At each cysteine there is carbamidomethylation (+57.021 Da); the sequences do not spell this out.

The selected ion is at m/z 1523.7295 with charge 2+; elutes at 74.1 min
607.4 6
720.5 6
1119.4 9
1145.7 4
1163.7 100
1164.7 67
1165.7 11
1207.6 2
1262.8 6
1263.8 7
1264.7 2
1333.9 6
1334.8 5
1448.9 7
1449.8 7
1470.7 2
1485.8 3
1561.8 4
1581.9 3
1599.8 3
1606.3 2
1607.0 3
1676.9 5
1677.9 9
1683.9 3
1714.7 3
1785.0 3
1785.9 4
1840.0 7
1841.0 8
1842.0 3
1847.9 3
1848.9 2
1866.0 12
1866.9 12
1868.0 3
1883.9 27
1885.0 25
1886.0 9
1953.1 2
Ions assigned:
607.4 y5
720.5 y6 +L
1163.7 y11
1262.8 y12 +V
1333.9 y13 +A
1448.9 y14 +D
1561.8 y15 +I
1676.9 y16 +D
1840.0 y17 +Y
1953.1 y18 +I
1207.6 b11
1485.8 b13 +YD
1785.0 b16 +IDA
1883.9 b17 +V
1145.7 y11-H2O
1581.9 b14-NH3
1866.0 b17-H2O
1164.7 y11 iso1
1334.8 y13 iso1
1449.8 y14 iso1
1785.9 b16 iso1
1841.0 y17 iso1
1885.0 b17 iso1
Matches:
  SLDVDGQSYEIYDIDAVPGSSDLPYSLK, probable
Modified residues: none
Mass error: +3.3 ppm
Intensity explained: 79%
Backbone bonds with an ion: 10 of 27
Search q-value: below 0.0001
Source protein: Aconitate hydratase (acnA, U1GJL3)
Residues: 11-38
Neutral mass: 3045.444 Da
Stretches of unproven order: S1-E10, P18-D22, P24-K28

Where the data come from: The material is from Cutibacterium granulosum DSM 20700. The peptides come from proteins digested with trypsin. The fragmentation method was CID, and the measurements were made on Orbitrap Fusion Lumos. MS2 resolution: low (0.5 m/z tolerance).